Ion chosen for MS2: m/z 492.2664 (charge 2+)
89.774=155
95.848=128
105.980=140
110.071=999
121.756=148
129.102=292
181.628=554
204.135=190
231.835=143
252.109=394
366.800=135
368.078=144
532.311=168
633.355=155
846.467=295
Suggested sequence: HNVTLGGTGK
Posterior probability: 99%
Not ruled out: none found
Modified residues: none
Theoretical neutral mass: 982.5196 Da
Mass error: -1.4 ppm
Matched intensity: 62%
Order not shown by the fragments: L5-T8, G9-K10
Peak annotations: 110.071 [imm(H)] | 252.109 [b2] | 846.467 [y9] | 129.102 [y1-18] | 204.135 [y2] | 532.311 [y6] | 633.355 [y7]

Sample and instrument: The analysed material came from Arabidopsis thaliana. Sample details: genotype: DCS1 overexpression (YFP tag); treatment: immunoprecipitation bait DCS1 (YFP tag). Cleaved with trypsin. Instrument and fragmentation method: Orbitrap Fusion, HCD.